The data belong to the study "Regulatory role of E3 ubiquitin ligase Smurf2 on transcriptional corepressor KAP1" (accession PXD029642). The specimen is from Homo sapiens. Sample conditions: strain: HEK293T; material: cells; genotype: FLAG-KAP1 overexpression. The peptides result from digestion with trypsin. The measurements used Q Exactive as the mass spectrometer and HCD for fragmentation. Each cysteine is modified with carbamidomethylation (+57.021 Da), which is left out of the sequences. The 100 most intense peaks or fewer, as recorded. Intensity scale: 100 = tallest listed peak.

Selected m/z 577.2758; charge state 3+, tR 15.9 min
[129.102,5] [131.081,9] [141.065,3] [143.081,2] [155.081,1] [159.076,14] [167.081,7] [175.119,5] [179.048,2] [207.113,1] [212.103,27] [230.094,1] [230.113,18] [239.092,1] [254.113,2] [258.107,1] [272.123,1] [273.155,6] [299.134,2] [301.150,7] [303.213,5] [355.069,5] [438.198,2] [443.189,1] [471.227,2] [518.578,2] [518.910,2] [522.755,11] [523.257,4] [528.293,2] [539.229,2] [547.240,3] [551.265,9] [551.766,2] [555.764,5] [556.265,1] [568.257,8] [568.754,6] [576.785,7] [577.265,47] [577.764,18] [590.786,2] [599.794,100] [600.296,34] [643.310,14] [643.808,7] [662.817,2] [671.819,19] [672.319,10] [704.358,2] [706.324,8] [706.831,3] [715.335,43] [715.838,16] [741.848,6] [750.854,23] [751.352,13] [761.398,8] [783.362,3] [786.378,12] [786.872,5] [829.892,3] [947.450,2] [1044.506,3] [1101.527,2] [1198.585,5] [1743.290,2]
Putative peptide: ASAASGSPGPGEGSAGGEKR - near certain, 99%
Mods: none | Theoretical neutral mass: 1728.8027 Da | Precursor error: +1.7 ppm | Explained intensity: 75% | Cleavages seen: 12 of 19 | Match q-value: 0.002 | From protein: Transcription intermediary factor 1-beta (TRIM28, Q13263) | Position in protein: 13-32 | Peptide ends: one end was not made by the enzyme | Order taken from the database: G11-E18
Fragment ions:
y13++: 599.794
y16++: 715.335
y13++ iso1: 600.296
b3-H2O+: 212.103
y17++: 750.854
y15++: 671.819
b3+: 230.113
y16++ iso1: 715.838
y14++: 643.310
b2+: 159.076
y17++ iso1: 751.352
y18++: 786.378
y11++: 522.755
y15++ iso1: 672.319
y12++: 551.265
a2+: 131.081
y16-H2O++: 706.324
y14++ iso1: 643.808
b4+: 301.150
y17-H2O++: 741.848
a4+: 273.155
y2+: 303.213
y1+: 175.119
y13+: 1198.585
y11++ iso1: 523.257
b2-H2O+: 141.065
b10+: 783.362
y11+: 1044.506
y19++: 829.892
y16-H2O++ iso1: 706.831
internal GSPG: 299.134
y12++ iso1: 551.766
y12+: 1101.527
y13-H2O++: 590.786
internal AA: 143.081
y5-H2O+: 528.293
y15-H2O++: 662.817
y10+: 947.450
internal PGPGE: 438.198
internal PG: 155.081